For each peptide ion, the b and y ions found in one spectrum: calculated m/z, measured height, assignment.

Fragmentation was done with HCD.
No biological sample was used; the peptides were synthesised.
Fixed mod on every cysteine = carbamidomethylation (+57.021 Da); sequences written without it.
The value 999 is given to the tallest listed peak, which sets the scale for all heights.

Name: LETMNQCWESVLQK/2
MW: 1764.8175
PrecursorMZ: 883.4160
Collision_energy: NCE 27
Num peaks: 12
147.1128 361 y1
243.1339 350 b2
275.1714 274 y2
344.1816 649 b3
388.2554 618 y3
589.2650 350 b5
717.3236 260 b6
889.4778 561 y7
1049.5084 742 y8
1177.5670 490 y9
1291.6100 999 y10
1422.6504 323 y11

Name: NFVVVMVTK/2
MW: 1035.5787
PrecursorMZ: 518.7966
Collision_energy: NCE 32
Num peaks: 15
147.1128 101 y1
248.1605 304 y2
262.1186 621 b2
338.7068 9 y6++
347.2289 212 y3
361.1870 447 b3
460.2554 43 b4
461.7751 9 y8++
478.2694 309 y4
559.3239 18 b5
577.3378 456 y5
676.4062 999 y6
690.3643 4 b6
775.4746 873 y7
922.5430 100 y8

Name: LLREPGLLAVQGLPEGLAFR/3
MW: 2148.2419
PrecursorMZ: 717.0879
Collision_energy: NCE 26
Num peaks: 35
175.1190 19 y1
227.1754 10 b2
322.1874 17 y2
383.2765 10 b3
390.2423 20 b7++
393.2245 51 y3
395.2163 275 y7++
446.7844 105 b8++
451.7584 15 y8++
482.3029 291 b9++
506.3085 6 y4
512.3191 17 b4
531.8372 103 b10++
544.2984 20 y10++
563.3300 79 y5
593.8326 12 y11++
595.8664 73 b11++
624.3771 298 b12++
666.3933 13 b6
680.9192 67 b13++
692.3726 29 y6
779.4774 96 b7
789.4254 999 y7
822.4776 11 b16++
892.5615 83 b8
902.5094 56 y8
959.5309 334 y9
963.5986 249 b9
1062.6670 122 b10
1087.5895 152 y10
1186.6578 32 y11
1190.7256 21 b11
1247.7471 67 b12
1257.6949 10 y12
1360.8311 86 b13

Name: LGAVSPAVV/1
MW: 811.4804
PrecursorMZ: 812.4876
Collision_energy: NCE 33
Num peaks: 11
171.1128 235 b2
217.1547 358 y2
242.1499 408 b3
288.1918 59 y3
341.2183 108 b4
385.2445 999 y4
428.2504 136 b5
472.2766 223 y5
525.3031 92 b6
596.3402 263 b7
695.4086 97 b8

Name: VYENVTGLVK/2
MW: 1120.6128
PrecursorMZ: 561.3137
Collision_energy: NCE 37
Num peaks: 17
147.1128 383 y1
246.1812 509 y2
263.1390 741 b2
308.7050 5 y6++
359.2653 186 y3
392.1816 69 b3
416.2867 729 y4
506.2245 91 b4
511.7795 11 y9++
517.3344 999 y5
605.2930 20 b5
616.4028 322 y6
730.4457 713 y7
763.3621 6 b7
859.4883 994 y8
876.4462 24 b8
1022.5517 324 y9

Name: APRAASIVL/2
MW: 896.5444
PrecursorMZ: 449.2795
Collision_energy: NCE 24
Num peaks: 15
132.1019 211 y1
169.0972 1 b2
231.1703 185 y2
277.6559 4 b6++
325.1983 47 b3
334.1979 102 b7++
344.2544 2 y3
383.7321 92 b8++
396.2354 6 b4
413.7609 1 y8++
467.2725 14 b5
554.3045 65 b6
667.3886 999 b7
729.4617 1 y7
766.4570 406 b8

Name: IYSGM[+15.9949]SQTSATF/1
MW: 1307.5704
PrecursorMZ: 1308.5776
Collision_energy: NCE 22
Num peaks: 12
568.2436 72 b5
654.3093 83 y6
655.2756 47 b6
741.3414 142 y7
783.3342 427 b7
884.3818 540 b8
945.3982 140 y9
971.4139 291 b9
1032.4303 499 y10
1042.4509 999 b10
1143.4987 979 b11
1195.4935 42 y11

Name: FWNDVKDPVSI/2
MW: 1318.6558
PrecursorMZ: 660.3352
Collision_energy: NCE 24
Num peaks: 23
132.1019 113 y1
219.1339 999 y2
334.1550 525 b2
415.2551 94 y4
448.1979 85 b3
453.2112 25 b7++
501.7376 132 b8++
530.2820 34 y5
551.2719 116 b9++
563.2249 118 b4
586.8010 71 y10++
594.7878 270 b10++
658.3770 232 y6
662.2933 156 b5
757.4454 169 y7
790.3882 25 b6
872.4724 199 y8
905.4152 153 b7
986.5153 826 y9
1002.4680 83 b8
1101.5364 958 b9
1172.5946 27 y10
1188.5684 128 b10

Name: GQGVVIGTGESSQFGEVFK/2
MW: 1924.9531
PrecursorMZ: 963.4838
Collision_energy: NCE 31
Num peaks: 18
147.1128 143 y1
186.0873 336 b2
243.1088 478 b3
294.1812 224 y2
342.1772 421 b4
393.2496 121 y3
441.2456 213 b5
522.2922 87 y4
579.3137 302 y5
726.3821 251 y6
941.4727 118 y8
1028.5048 261 y9
1157.5474 68 y10
1214.5688 339 y11
1315.6165 272 y12
1372.6379 999 y13
1485.7220 546 y14
1584.7904 318 y15

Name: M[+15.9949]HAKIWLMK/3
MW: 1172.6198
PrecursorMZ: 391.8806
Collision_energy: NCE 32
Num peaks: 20
147.1128 999 y1
196.1223 12 y3++
278.1533 987 y2
285.1016 496 b2
289.1620 25 y4++
299.1625 20 b5++
345.7040 18 y5++
356.1387 354 b3
391.2374 553 y3
409.7515 58 y6++
445.2701 109 y7++
448.7442 51 b7++
484.2337 134 b4
513.7995 109 y8++
577.3167 477 y4
597.3177 72 b5
690.4008 182 y5
783.3970 45 b6
818.4957 27 y6
889.5328 21 y7

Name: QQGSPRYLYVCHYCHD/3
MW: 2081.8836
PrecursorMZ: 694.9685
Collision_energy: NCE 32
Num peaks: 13
134.0448 124 y1
257.1244 104 b2
271.1037 905 y2
366.1319 330 y5++
431.1343 503 y3
446.1472 164 y6++
594.1977 609 y4
731.2566 609 y5
841.8638 383 y12++
891.2872 798 y6
913.8905 999 y14++
990.3557 120 y7
1153.4189 124 y8

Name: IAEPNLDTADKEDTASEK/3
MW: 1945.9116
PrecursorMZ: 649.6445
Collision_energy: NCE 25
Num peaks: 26
147.1128 7 y1
185.1284 246 b2
276.1554 3 y2
314.1711 94 b3
363.1874 9 y3
434.2245 4 y4
454.2220 6 y8++
511.7355 10 y9++
525.2667 3 b5
535.2722 24 y5
547.2540 7 y10++
597.7779 37 y11++
649.3171 136 b12++
655.2913 84 y12++
711.8334 28 y13++
768.8549 57 y14++
779.3417 14 y7
817.3812 999 y15++
881.9025 356 y16++
907.4367 15 y8
917.4211 391 y17++
1022.4637 13 y9
1093.5007 8 y10
1194.5485 16 y11
1309.5754 15 y12
1422.6594 6 y13

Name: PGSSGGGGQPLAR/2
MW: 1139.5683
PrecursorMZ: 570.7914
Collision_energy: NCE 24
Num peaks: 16
155.0815 618 b2
175.1190 313 y1
242.1135 629 b3
246.1561 327 y2
329.1456 316 b4
443.1885 202 b6
456.2929 869 y4
522.2651 277 y12++
641.3729 224 y6
685.2900 313 b9
698.3944 221 y7
755.4158 491 y8
812.4373 999 y9
899.4694 669 y10
986.5014 576 y11
1043.5228 724 y12